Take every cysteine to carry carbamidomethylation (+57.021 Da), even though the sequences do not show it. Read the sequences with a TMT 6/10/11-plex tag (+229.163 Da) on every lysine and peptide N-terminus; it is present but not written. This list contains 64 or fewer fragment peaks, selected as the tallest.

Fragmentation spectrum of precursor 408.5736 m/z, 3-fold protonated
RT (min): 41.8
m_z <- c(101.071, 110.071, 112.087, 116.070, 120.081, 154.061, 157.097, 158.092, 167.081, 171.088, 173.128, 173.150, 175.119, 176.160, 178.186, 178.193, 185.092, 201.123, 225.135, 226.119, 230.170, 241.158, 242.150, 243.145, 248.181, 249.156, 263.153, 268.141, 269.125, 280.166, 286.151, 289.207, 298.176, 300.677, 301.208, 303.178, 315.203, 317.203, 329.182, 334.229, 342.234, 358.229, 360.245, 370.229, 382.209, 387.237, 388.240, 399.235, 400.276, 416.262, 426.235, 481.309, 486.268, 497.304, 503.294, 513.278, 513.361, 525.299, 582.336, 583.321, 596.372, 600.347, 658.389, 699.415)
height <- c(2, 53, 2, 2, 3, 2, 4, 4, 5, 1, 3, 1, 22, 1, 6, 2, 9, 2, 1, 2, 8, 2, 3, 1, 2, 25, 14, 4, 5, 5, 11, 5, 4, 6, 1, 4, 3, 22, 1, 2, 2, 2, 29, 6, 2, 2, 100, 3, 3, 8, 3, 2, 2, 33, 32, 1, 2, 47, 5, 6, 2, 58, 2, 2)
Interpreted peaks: b2 = 388.240, y5 = 600.347, immonium H = 110.071, b3 = 525.299, a3 = 497.304, y4 = 503.294, a2 = 360.245, b1 = 317.203, y1 = 175.119, b3^2+ = 263.153, y2-NH3 = 286.151, int. PS = 185.092, tag ion = 230.170, y3 = 416.262, y5-NH3 = 583.321, b2-H2O = 370.229, y5^2+ = 300.677, int. PSL-H2O = 280.166, int. PS-H2O = 167.081, a1 = 289.207, y5-H2O = 582.336, y1-NH3 = 158.092, int. PSL = 298.176, y2 = 303.178, int. PS-CO = 157.097, int. LQ = 242.150, int. SL-CO = 173.128, int. PSLQ = 426.235, y3-NH3 = 399.235, int. SL = 201.123, y4-NH3 = 486.268, immonium Q = 101.071, immonium R-NH3 = 112.087, y6 = 699.415, int. SLQ = 329.182, y4-H2O^2+ = 243.145
Plausible peptides:
1. SAHVPSLQR	99%
Formula: C50[13C]4H91N16[15N]O15
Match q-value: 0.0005
Protein: Acetyl-coenzyme A synthetase, cytoplasmic (ACSS2, Q9NR19)
Protein positions: 38-46
Precursor neutral mass: 1222.699 Da
Stretches of unproven order: none

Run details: Organism: Homo sapiens. Protease: trypsin. Data were collected with HCD fragmentation on Q Exactive.